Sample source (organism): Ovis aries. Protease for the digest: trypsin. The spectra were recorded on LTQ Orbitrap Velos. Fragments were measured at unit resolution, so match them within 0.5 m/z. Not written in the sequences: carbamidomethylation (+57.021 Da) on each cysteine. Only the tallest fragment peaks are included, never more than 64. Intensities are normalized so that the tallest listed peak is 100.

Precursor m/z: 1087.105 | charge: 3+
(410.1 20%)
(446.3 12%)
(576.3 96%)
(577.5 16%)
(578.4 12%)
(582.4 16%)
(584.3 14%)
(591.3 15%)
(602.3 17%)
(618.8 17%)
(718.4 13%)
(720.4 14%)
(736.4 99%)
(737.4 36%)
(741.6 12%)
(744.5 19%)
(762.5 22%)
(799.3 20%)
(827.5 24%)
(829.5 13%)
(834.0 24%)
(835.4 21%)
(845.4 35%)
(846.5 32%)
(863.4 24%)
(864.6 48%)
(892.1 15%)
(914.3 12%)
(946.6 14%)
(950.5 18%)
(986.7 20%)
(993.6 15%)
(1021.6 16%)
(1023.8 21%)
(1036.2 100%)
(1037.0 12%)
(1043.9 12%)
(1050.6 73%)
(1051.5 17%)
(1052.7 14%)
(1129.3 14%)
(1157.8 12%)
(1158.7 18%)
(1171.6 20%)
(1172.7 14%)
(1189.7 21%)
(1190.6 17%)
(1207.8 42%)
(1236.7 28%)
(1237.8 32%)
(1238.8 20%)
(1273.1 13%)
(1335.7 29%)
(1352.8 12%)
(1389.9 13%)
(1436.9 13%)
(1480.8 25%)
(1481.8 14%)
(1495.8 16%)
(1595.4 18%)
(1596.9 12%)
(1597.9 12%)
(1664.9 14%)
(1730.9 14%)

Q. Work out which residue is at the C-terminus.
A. The residue is arginine (R).

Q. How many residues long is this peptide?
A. 27 residues in total.

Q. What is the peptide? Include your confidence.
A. (-17.03)-QQSTCKETGWPFCADEDWGEKCPSGCR
Certainty: 0.99

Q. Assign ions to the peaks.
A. 576.3 = y5; 736.4 = y6; 864.6 = y7; 993.6 = y8; 1050.6 = y9; 1236.7 = y10; 1480.8 = y12; 834.0 = y14(2+); 914.3 = y15(2+); 1036.2 = y17(2+); 1129.3 = y18(2+); 1157.8 = y19(2+); 1207.8 = y20(2+); 845.4 = b7; 1664.9 = b14; 718.4 = y6-H2O; 827.5 = b7-H2O; 1171.6 = b10-H2O; 1189.7 = b10 or b20-H2O(2+); 577.5 = y5+i; 737.4 = y6+i; 1051.5 = y9+i; 1172.7 = b10-H2O+i; 1481.8 = y12+i